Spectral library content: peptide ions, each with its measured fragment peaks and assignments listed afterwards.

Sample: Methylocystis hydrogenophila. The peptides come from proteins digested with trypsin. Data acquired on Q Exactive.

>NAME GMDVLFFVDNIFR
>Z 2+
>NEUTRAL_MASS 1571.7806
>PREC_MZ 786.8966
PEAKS
113.0710,5
120.0803,4 imm(F)
161.0741,8 a2
175.1188,8 y1
187.1081,17
189.0695,18 b2
213.1587,5 int. VL
232.1112,4
304.0966,63 b3
375.1701,20 a4
385.2082,5
401.2155,4
403.1647,14 b4
417.1802,7
471.2273,4
516.2440,6 b5
549.3159,26 y4
664.3417,18 y5
763.4129,25 y6
910.4790,62 y7
1057.5468,100 y8
1170.6282,46 y9
Match confidence: near certain, 99%

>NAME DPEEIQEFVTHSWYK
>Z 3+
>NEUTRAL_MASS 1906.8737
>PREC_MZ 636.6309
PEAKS
136.0757,47 imm(Y)
147.1125,43 y1
169.1336,35
182.0815,20
185.0923,100 a2
195.0763,27 b2-H2O
197.1285,48
213.0870,73 b2
215.1390,23
227.1024,24 int. PE
242.1500,22 int. IQ
258.1086,24 int. QE
259.0913,34 int. EE
310.1771,38 y2
324.1190,18 b3-H2O
342.1301,51 b3
356.1465,26 int. PEE
371.1924,17 int. EIQ
411.1999,21 y6^2+
471.1734,59 b4
496.2552,23 y3
583.2859,48 y4
584.2640,20
598.2899,42 y14^3+
653.8126,28 y10-H2O^2+
654.3111,59
662.8192,34 y10^2+
719.3640,36 y11^2+
720.3478,48 y5
757.4584,18
784.3835,26
821.3936,94 y6
841.3520,29 b7
848.9075,18
920.4616,50 y7
961.5526,17
962.5576,28
1067.5287,49 y8
1075.6484,33
1196.5743,43 y9
Match confidence: near certain, 99%

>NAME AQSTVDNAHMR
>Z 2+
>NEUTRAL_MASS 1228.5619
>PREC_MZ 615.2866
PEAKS
86.0974,6
89.0717,32
97.4667,5
101.0719,7 imm(Q)
110.0714,37 imm(H)
129.1023,39
130.0858,6
147.1131,18
157.1334,7
172.1083,7 a2
175.1192,33 y1
183.0767,32 b2-NH3
185.1289,5
189.0876,8 int. ST
200.1032,59 b2
201.0863,5
209.1038,21 int. AH
234.1446,6
269.1251,5 b3-H2O
270.1070,6 b3-NH3
370.1740,6 b4-H2O
443.2178,8 y3
489.2798,8
514.2594,10 y4
515.7402,17 y9^2+
570.7687,9 y10-H2O^2+
571.2600,6 y10-NH3^2+
589.2859,9
597.7665,7
598.2687,8
606.2684,20
628.2968,27 y5
743.3270,44 y6
842.3962,39 y7
921.3928,7
943.4432,21 y8
1020.4537,18
1030.4692,100 y9
1091.5016,7
Match confidence: near certain, 99%